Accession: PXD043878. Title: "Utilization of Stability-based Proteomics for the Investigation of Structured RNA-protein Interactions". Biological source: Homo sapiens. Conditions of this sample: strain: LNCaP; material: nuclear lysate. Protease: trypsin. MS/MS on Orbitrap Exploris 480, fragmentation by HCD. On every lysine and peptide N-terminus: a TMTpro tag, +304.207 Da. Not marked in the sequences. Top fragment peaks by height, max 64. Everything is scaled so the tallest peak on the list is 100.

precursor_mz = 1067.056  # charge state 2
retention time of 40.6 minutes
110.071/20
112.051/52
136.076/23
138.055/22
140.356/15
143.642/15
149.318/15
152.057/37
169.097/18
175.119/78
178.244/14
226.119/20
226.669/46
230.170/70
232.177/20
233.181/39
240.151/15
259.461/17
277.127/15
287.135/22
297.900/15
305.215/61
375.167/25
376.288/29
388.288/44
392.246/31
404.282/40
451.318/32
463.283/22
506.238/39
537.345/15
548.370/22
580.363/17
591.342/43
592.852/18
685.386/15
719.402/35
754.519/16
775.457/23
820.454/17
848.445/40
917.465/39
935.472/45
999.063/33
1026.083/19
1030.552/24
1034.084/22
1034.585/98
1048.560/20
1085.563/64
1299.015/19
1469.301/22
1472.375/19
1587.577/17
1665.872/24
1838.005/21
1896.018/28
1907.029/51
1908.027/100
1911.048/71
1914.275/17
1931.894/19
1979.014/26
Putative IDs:
#1 SAQQESLPYNMEK	almost certain
Modifications: only the fixed ones; Calculated monoisotopic mass: 2132.1069 Da; Bond coverage: 9 of 12; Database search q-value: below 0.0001; Protein match: Transport and Golgi organization protein 1 homolog (MIA3, Q5JRA6); Location: 961-973; Residues the ladder does not order: P8-M11
What each peak is:
- immonium Y, 136.08
- intact tag, 305.22
- PYN internal, 375.17
- b1, 392.25
- y1, 451.32
- b2, 463.28
- y2, 580.36
- b3, 591.34
- b4, 719.40
- a5, 820.45
- b5, 848.45
- b6-H2O, 917.47
- b6, 935.47
- b7-H2O, 1030.55
- b7, 1048.56
- y6, 1085.56